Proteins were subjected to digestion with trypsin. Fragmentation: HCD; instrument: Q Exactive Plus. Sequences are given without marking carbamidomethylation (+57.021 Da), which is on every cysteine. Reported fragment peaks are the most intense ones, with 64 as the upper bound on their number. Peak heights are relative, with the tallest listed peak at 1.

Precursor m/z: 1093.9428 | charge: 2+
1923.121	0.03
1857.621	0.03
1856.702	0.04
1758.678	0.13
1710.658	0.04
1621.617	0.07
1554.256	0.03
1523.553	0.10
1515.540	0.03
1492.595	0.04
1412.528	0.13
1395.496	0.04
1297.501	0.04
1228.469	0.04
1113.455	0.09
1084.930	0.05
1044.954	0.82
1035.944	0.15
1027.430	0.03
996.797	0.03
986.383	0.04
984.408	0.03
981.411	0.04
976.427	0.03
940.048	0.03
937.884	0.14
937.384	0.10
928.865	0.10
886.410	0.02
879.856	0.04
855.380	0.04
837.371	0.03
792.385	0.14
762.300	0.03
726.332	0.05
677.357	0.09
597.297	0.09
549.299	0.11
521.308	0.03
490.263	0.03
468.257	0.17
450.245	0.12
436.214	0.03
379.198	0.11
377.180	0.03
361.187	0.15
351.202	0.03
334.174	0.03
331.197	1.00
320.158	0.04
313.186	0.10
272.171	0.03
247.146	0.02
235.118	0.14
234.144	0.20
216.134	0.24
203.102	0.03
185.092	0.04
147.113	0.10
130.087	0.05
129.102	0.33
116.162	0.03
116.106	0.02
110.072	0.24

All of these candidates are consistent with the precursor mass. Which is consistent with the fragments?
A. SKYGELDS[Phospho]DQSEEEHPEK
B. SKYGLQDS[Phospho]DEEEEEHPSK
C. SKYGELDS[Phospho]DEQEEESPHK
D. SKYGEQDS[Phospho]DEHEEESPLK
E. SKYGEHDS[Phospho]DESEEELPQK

Pick B, SKYGLQDS[Phospho]DEEEEEHPSK.

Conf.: confident
Peak labels: 147.113 y1+, 234.144 y2+, 331.197 y3+, 468.257 y4+, 597.297 y5+, 726.332 y6+, 855.380 y7+, 984.408 y8+, 1113.455 y9+, 1395.496 y11+, 986.383 y16++, 216.134 b2+, 379.198 b3+, 436.214 b4+, 549.299 b5+, 677.357 b6+, 792.385 b7+, 1856.702 b15+, 928.865 b15++, 129.102 y1-H2O+, 130.087 y1-NH3+, 313.186 y3-H2O+, 450.245 y4-H2O+, 837.371 y7-H2O+, 1297.501 y11-H3PO4+, 1412.528 y12-H3PO4+, 937.384 y16-H3PO4++, 361.187 b3-H2O+, 976.427 b9-H3PO4+, 1492.595 b13-H3PO4+, 1758.678 b15-H3PO4+, 879.856 b15-H3PO4++, 351.202 a3+, 521.308 a5+, 1044.954 parent-H3PO4++, 1084.930 parent-H2O++, 185.092 int(PS), 235.118 int(HP), 334.174 int(YGL), 110.072 imm H, 937.884 y16-H3PO4++ isotope